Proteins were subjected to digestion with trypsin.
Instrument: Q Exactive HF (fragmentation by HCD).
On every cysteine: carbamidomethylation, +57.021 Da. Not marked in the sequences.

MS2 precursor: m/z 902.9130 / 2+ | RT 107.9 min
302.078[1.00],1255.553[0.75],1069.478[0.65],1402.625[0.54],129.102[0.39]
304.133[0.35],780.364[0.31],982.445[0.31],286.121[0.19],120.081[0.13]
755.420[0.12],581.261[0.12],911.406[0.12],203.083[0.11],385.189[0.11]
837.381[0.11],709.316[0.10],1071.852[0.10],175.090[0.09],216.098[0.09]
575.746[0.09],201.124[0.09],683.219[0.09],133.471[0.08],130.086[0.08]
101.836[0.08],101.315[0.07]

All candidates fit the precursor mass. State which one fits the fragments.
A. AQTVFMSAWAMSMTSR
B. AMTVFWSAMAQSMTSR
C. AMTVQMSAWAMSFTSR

AMTVFWSAMAQSMTSR, labeled B.

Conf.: 99%
Identified fragments: {"581.261": "y5", "709.316": "y6 +Q", "780.364": "y7 +A", "911.406": "y8 +M", "982.445": "y9 +A", "1069.478": "y10 +S", "1255.553": "y11 +W", "1402.625": "y12 +F", "203.083": "b2 +AM", "304.133": "b3 +T", "286.121": "b3-H2O", "385.189": "b4-H2O", "175.090": "a2", "201.124": "int(TV)", "216.098": "int(QS)", "120.081": "imm. F"}